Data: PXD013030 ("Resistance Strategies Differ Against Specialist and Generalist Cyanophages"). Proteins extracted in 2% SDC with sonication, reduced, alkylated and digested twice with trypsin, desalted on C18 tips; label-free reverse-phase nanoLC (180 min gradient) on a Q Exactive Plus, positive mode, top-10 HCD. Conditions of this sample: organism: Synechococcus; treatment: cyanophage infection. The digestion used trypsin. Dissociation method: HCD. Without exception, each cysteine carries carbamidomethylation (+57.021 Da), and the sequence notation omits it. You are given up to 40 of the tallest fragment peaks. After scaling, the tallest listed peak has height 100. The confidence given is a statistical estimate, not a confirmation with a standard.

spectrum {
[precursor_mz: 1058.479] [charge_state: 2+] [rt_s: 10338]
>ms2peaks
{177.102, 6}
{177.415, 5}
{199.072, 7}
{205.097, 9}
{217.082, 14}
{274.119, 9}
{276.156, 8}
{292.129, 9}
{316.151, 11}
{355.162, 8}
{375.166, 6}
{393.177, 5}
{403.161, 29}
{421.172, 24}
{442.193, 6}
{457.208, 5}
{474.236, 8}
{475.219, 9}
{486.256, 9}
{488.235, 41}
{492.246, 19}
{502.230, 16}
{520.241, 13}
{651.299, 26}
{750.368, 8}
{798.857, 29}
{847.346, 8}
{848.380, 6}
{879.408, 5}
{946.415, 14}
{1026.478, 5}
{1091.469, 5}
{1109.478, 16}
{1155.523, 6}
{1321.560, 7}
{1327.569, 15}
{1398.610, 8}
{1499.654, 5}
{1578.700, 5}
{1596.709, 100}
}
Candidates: {"GFSEVPTAGDEFEVYPDEK": 0.99}
Share of listed intensity explained: 82%
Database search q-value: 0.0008
Order taken from the database: G1-F2, G9-D10, P16-D17, E18-K19
Labelled peaks:
m/z 1596.709: y14+
m/z 488.235: y4+
m/z 403.161: b4-H2O+
m/z 798.857: y14++
m/z 651.299: y5+
m/z 421.172: b4+
m/z 492.246: a5+
m/z 502.230: b5-H2O+
m/z 1327.569: y11+
m/z 217.082: int(SE)
m/z 520.241: b5+
m/z 316.151: int(SEV)
m/z 274.119: b3-H2O+
m/z 205.097: b2+
m/z 292.129: b3+
m/z 475.219: int(VYPD)
m/z 1398.610: y12+
m/z 276.156: y2+
m/z 750.368: y6+
m/z 199.072: int(SE-H2O)
m/z 177.102: a2+
m/z 442.193: int(PTAGD)
m/z 1155.523: y9+
m/z 1578.700: y14-H2O+
m/z 1026.478: y8+
m/z 393.177: a4+
m/z 879.408: y7+
m/z 1499.654: y13+